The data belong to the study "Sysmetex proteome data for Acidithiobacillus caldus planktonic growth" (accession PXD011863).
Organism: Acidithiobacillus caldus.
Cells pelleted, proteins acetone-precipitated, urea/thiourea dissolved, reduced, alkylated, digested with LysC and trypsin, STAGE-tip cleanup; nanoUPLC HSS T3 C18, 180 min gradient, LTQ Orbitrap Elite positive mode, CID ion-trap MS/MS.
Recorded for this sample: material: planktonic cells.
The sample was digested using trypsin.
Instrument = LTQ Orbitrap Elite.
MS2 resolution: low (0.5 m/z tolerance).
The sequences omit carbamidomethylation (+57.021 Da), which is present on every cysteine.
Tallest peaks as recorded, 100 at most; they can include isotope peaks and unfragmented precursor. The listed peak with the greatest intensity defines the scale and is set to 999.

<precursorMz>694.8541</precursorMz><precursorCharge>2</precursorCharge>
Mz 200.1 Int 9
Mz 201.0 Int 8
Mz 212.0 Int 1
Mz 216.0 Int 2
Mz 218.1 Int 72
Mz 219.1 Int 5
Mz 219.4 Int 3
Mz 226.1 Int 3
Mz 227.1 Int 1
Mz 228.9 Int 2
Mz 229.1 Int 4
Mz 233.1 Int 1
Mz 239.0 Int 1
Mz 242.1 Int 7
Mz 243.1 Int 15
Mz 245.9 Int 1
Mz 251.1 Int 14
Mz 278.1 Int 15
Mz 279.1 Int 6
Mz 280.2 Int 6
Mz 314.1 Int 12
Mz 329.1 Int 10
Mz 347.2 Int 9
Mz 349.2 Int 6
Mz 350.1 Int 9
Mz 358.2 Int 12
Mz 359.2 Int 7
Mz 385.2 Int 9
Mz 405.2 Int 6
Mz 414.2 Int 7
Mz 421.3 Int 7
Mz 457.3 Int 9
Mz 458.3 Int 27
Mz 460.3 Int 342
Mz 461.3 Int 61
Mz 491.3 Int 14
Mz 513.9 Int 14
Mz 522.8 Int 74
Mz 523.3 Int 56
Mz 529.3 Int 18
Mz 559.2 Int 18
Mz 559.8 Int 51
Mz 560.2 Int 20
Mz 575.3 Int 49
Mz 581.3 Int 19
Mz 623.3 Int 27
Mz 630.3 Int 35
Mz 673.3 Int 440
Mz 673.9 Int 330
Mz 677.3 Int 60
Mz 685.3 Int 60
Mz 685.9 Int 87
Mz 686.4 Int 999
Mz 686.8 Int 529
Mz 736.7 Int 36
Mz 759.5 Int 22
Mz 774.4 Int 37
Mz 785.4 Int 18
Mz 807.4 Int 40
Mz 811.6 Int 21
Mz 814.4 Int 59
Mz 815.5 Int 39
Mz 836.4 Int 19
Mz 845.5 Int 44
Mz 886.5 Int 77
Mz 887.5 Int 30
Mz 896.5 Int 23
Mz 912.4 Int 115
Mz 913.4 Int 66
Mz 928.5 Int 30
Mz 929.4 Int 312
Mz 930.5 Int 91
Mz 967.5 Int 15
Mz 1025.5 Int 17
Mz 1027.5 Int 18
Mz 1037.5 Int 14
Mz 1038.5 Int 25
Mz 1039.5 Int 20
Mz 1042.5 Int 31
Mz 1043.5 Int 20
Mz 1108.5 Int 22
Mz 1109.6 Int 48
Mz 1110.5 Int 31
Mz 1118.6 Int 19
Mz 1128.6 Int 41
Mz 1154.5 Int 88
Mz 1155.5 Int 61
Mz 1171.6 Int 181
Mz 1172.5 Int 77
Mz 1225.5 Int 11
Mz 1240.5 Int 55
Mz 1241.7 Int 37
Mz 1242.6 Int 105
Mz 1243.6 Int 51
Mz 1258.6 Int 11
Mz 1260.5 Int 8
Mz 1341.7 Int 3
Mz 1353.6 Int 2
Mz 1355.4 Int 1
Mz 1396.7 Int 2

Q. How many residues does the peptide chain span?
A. Residues: 12.

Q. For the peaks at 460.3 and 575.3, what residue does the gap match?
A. The gap is 115.0, which matches aspartate (D), residue mass 115.0.

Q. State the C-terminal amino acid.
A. It is lysine (K).

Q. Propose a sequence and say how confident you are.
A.
1. [Carbamyl]-TAEERLADLEAK (highly likely)

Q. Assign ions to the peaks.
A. parent-NH3^2+ = 686.8, y4 = 460.3, b8 = 929.4, b10 = 1171.6, b8-NH3 = 912.4, b11 = 1242.6, b8 iso1 = 930.5, b10-NH3 = 1154.5, parent-H2O^2+ = 685.9, b10 iso1 = 1172.5, y9^2+ = 522.8, y2 = 218.1, b8-NH3 iso1 = 913.4, y4 iso1 = 461.3, b7 = 814.4, b11 iso1 = 1243.6, y5 = 575.3, b7 iso1 = 815.5, b5 = 630.3, b9 = 1042.5, y8^2+ = 458.3, y7 = 759.5, b9 iso1 = 1043.5